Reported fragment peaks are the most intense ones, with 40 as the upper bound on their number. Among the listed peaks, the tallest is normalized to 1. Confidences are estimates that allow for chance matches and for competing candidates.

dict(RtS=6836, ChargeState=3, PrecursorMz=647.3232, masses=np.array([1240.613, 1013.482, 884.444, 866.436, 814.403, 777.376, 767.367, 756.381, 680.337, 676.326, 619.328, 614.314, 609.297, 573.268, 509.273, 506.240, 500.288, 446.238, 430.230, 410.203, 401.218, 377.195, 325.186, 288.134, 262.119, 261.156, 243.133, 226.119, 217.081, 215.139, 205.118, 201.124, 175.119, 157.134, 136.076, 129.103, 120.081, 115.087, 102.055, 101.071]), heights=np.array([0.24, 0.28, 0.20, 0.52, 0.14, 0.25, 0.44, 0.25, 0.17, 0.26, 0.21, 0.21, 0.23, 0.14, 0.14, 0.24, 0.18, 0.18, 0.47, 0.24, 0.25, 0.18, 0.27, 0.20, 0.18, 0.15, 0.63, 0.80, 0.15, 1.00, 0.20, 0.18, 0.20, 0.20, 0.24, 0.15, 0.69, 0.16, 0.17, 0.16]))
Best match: LETDIQNLEQHLEAMR
Confidence: 99%
Mods: none; Mass error: +0.4 ppm; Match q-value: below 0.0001; Protein: Dynein regulatory complex protein 1 (DRC1, P0DL09); Location: 267-282; Species: Chlamydomonas reinhardtii; Measured neutral mass: 1938.948 Da; Residues the ladder does not order: L1-E2, T3-Q6, A14-M15
Labelled peaks:
mz,ion
101.07,Q immonium
102.06,E immonium
175.12,y1
215.14,a2
243.13,b2
377.20,y3
506.24,y4
619.33,y5
676.33,y11-NH3²⁺
756.38,y6
814.40,b7
866.44,y7-H2O
884.44,y7
1013.48,y8
1240.61,y10

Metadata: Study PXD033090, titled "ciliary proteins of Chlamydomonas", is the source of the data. The analysed material came from Chlamydomonas reinhardtii. The sample: strain: 21gr (CC-1690, mt+); genotype: wild type; material: cilia. The enzyme used for digestion was trypsin. Instrument and fragmentation method: Q Exactive HF, HCD.